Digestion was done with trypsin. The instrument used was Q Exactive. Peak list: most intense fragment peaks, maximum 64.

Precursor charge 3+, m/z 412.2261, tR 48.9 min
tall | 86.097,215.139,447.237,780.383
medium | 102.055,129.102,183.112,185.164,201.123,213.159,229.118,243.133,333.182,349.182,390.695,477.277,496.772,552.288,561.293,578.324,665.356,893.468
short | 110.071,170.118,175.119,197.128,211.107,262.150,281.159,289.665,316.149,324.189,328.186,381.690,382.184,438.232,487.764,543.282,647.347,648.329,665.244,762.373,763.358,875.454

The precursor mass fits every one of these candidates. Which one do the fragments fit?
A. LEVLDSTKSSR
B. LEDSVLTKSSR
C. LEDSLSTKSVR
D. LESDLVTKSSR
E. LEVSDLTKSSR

A, i.e. LEVLDSTKSSR. b and y ions matched: 15 for A, 9 for B, 4 for C, 9 for D and 11 for E.

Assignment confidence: 99%
Peak labels: [(86.097, "immonium L/I"), (780.383, "y7"), (215.139, "a2"), (447.237, "y8(2+)"), (496.772, "y9(2+)"), (201.123, "EV-CO internal"), (390.695, "y7(2+)"), (185.164, "VL-CO internal"), (665.356, "y6"), (243.133, "b2"), (893.468, "y8"), (229.118, "EV internal"), (552.288, "y10-H2O(2+)"), (333.182, "y6(2+)"), (349.182, "y3"), (477.277, "y4"), (561.293, "y10(2+)"), (102.055, "immonium E"), (578.324, "y5"), (213.159, "VL internal"), (438.232, "y8-H2O(2+)"), (328.186, "VLD internal"), (763.358, "y7-NH3"), (762.373, "y7-H2O"), (175.119, "y1"), (262.150, "y2"), (487.764, "y9-H2O(2+)"), (211.107, "EV-H2O internal"), (289.665, "y5(2+)"), (382.184, "y7-NH3(2+)"), (324.189, "b3-H2O"), (381.690, "y7-H2O(2+)"), (647.347, "y6-H2O"), (648.329, "y6-NH3"), (875.454, "y8-H2O"), (316.149, "LDS internal")]